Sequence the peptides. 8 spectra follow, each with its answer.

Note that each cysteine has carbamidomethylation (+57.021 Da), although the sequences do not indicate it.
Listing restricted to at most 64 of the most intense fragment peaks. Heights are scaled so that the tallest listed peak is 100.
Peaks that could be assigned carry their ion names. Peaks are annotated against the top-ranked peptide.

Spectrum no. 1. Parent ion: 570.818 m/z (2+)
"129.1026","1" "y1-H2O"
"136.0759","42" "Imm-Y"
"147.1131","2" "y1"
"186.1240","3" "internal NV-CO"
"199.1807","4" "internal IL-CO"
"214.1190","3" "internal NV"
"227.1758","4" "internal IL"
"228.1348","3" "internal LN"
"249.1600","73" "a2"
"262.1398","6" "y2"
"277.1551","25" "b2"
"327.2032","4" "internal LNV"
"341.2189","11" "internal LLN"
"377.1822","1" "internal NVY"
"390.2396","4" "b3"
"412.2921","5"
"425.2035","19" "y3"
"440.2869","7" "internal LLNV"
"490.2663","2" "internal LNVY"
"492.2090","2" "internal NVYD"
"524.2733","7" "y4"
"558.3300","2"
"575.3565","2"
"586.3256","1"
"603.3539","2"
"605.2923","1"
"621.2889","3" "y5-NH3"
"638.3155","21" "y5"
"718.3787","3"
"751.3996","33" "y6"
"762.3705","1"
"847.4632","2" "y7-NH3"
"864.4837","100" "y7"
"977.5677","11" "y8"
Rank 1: YILLNVYDK
Reliability: high
Other contenders: n/a
Molecular formula: C55H85N11O15 | Calculated mass: 1139.6227 Da | Backbone bonds with an ion: 8 of 8

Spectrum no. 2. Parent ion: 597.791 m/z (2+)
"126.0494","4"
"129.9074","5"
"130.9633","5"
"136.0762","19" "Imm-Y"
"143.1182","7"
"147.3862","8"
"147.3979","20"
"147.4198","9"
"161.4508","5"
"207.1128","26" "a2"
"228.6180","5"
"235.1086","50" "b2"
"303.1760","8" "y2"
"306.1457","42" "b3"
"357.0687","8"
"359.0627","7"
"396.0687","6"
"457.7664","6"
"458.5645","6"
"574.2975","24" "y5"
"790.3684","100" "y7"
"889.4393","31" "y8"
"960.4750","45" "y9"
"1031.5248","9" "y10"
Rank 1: YAAVSEAAEQR
Reliability: high
Other contenders: n/a
Molecular formula: C50H79N15O19 | Calculated mass: 1193.5677 Da | Backbone bonds with an ion: 6 of 10

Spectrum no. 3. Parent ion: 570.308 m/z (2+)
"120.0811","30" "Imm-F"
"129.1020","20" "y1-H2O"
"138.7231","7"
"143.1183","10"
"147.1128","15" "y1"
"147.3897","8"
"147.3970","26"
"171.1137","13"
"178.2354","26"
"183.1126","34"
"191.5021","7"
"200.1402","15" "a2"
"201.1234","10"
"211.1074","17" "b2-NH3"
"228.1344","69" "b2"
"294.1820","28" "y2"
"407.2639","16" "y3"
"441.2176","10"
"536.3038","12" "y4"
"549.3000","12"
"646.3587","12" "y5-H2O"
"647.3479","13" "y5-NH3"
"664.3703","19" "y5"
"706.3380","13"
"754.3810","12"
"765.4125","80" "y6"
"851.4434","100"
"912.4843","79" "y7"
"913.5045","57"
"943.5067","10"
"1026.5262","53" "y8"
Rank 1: LNFTQEIFK
Reliability: high
Other contenders: n/a
Molecular formula: C54H82N12O15 | Calculated mass: 1138.6023 Da | Backbone bonds with an ion: 8 of 8

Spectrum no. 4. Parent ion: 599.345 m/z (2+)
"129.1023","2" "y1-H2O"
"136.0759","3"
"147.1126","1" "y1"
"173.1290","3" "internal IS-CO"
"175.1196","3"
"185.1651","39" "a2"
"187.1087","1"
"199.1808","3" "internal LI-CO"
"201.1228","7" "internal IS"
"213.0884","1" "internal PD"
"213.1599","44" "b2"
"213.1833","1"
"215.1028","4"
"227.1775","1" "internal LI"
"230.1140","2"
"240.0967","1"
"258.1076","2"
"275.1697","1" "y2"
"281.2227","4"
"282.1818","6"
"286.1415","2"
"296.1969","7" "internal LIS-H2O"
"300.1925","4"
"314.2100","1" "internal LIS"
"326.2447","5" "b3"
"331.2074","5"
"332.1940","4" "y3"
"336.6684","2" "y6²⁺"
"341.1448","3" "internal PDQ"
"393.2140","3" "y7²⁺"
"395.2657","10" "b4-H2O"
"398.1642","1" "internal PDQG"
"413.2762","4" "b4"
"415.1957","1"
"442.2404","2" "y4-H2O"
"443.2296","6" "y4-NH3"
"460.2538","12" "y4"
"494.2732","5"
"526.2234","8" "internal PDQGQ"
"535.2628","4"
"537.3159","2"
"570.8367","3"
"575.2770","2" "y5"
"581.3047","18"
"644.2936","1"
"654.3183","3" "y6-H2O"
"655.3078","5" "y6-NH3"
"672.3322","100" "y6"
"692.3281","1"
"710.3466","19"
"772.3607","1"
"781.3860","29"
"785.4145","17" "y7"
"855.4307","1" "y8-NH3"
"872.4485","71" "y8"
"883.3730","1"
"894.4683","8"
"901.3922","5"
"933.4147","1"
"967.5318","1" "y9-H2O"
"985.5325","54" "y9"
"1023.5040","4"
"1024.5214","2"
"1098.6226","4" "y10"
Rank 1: VLISLPDQGQK
Reliability: high
Other contenders: n/a
Molecular formula: C53H92N14O17 | Calculated mass: 1196.6765 Da | Backbone bonds with an ion: 10 of 10

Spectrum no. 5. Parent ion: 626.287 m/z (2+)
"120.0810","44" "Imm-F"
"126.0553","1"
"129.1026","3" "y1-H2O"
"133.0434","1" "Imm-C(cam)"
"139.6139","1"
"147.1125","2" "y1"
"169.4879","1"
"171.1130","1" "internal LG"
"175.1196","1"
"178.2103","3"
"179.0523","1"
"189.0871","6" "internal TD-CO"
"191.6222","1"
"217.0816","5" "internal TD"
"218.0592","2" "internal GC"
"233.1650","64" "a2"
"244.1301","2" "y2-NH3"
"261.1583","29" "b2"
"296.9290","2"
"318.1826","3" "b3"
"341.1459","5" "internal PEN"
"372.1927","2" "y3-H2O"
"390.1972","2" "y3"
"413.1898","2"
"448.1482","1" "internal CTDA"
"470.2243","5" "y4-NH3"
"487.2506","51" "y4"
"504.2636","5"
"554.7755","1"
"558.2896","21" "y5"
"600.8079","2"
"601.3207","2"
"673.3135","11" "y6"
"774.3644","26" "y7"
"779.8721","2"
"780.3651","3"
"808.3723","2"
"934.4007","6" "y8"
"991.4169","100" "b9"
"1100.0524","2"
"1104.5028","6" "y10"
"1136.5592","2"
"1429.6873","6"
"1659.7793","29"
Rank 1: FLGCTDAPENK
Reliability: high
Other contenders: n/a
Molecular formula: C53H82N14O19S | Calculated mass: 1250.5601 Da | Backbone bonds with an ion: 10 of 10

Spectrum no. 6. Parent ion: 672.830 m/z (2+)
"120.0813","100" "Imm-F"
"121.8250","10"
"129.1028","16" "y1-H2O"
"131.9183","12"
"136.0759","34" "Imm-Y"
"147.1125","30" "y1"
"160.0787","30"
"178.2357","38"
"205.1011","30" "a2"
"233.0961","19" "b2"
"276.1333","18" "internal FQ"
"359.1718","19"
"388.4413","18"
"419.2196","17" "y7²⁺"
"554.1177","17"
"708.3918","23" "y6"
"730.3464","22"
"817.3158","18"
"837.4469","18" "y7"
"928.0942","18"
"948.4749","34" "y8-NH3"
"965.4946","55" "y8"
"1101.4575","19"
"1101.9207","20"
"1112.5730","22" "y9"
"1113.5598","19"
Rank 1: MTFQEAYDIVK
Reliability: high
Other contenders: n/a
Molecular formula: C61H93N13O19S | Calculated mass: 1343.6431 Da | Backbone bonds with an ion: 5 of 10

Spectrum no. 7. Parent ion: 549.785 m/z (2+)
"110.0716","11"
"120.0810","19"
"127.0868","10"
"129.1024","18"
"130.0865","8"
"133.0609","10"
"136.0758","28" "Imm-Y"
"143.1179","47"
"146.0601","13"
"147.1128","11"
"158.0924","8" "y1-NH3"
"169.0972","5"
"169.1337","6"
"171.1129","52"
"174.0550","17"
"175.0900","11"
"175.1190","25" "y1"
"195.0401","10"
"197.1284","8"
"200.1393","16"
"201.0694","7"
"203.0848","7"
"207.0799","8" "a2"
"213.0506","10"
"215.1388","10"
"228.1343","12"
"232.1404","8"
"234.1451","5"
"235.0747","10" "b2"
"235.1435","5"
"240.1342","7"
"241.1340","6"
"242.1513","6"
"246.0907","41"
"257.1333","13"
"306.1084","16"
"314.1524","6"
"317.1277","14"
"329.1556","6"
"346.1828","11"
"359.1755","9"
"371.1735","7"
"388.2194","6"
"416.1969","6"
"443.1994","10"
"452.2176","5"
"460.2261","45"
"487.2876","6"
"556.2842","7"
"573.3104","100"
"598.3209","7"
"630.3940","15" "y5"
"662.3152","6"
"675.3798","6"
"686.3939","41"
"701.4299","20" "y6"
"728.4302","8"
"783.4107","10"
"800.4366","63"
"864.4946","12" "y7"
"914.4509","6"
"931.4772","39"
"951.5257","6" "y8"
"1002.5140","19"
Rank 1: M(+15.99)SYATLQLR
Reliability: fairly high
Other contenders: n/a
Molecular formula: C47H79N13O15S | Calculated mass: 1097.5539 Da | Backbone bonds with an ion: 5 of 8

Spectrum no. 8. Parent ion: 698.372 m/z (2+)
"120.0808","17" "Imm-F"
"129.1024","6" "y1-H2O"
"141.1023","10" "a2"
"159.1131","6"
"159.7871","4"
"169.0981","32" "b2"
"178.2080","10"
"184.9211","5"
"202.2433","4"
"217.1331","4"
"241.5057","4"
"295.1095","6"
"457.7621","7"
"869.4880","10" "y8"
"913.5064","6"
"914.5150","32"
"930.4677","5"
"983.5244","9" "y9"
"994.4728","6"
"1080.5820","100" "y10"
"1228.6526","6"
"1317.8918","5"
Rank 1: APFPNSTLANHVK
Reliability: fairly high
Other contenders: n/a
Molecular formula: C63H98N18O18 | Calculated mass: 1394.7306 Da | Backbone bonds with an ion: 4 of 12

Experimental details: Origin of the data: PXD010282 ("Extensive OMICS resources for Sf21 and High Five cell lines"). Organisms in this study: Spodoptera frugiperda and Trichoplusia ni. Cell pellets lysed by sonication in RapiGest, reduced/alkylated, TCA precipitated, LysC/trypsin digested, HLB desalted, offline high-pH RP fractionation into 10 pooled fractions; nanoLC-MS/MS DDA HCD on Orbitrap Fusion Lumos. Peptides were generated by digestion with trypsin. Multiply charged fragments may be listed at their singly charged m/z, since the data were charge-deconvoluted.